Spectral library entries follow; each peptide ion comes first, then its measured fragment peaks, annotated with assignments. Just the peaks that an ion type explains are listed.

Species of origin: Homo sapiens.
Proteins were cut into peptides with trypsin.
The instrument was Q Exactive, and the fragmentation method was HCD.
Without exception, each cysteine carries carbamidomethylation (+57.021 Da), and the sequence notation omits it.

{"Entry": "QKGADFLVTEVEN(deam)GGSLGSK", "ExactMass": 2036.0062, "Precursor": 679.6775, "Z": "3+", "masses": [147.113, 240.134, 291.166, 312.155, 330.166, 404.251, 471.757, 483.218, 491.284, 548.303, 605.325, 629.304, 630.291, 647.314, 702.343, 720.351, 742.389, 743.377, 760.399, 831.383, 841.462, 849.393, 948.462, 1077.504, 1178.549], "heights": [244, 138, 432, 117, 119, 229, 125, 130, 116, 201, 620, 117, 164, 208, 115, 1000, 279, 328, 341, 360, 127, 778, 371, 119, 176], "annotation": ["y1", "b2-NH3", "y3", "internal VTE-H2O", "internal VTE", "y4", "b9-H2O^2", "b5-NH3", "y5", "y6", "y7", "b6-H2O", "b6-NH3", "b6", "y8-H2O", "y8", "b7-H2O", "b7-NH3", "b7", "y9-H2O", "b8-H2O", "y9", "y10", "y11", "y12"]}
Match probability: 99%